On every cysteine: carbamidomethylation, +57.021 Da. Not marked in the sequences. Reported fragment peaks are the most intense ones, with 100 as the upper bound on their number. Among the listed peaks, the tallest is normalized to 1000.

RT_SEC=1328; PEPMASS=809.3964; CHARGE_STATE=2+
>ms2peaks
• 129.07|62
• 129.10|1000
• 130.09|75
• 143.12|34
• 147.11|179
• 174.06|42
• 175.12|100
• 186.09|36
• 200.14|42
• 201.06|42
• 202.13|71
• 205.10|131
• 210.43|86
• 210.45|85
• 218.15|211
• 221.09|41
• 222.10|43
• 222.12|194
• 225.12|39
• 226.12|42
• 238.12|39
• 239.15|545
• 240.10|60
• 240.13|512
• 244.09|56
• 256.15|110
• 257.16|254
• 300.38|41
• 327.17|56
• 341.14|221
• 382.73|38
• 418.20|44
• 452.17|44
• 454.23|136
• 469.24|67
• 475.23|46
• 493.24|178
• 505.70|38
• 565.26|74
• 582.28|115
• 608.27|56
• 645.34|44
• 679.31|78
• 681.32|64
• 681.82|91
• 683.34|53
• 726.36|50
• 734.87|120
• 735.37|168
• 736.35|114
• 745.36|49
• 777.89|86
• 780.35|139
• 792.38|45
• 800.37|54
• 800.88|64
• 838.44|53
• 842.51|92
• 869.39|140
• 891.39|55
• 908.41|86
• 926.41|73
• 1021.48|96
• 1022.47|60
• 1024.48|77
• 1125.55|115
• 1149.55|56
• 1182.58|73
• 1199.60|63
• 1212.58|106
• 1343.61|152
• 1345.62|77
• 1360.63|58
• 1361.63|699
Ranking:
1) KQPDQLQTADGW[Dioxidation]AK | 90%
Explained intensity: 66%; Backbone bonds with an ion: 12 of 13; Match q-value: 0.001; Order not fixed by the main ion series: P3-D4
Assignments: 129.10 y1-H2O+; 1361.63 y12+; 239.15 b2-H2O+; 240.13 b2-NH3+; 257.16 b2+; 341.14 QPD internal; 218.15 y2+; 147.11 y1+; 493.24 y4+; 1343.61 y12-H2O+; 780.35 y7+; 454.23 PDQL internal; 582.28 PDQLQ internal; 1125.55 b10+; 736.35 b13++; 1021.48 y9+; 681.82 y12++ isotope; 908.41 y8+; 679.31 y6+; 130.09 y1-NH3+; 1182.58 b11+; 469.24 b4+; 681.32 y12++; 800.88 precursor-NH3++; 1149.55 y10+; 608.27 y5+; 244.09 DQ internal; 891.39 y8-NH3+; 838.44 b7+; 745.36 y13++; 475.23 y4-H2O+; 226.12 QP internal; 200.14 y2-H2O+

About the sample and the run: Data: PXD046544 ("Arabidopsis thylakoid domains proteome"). The material is from Arabidopsis thaliana. Enzyme used for proteolysis: trypsin. MS/MS on Q Exactive, fragmentation by HCD.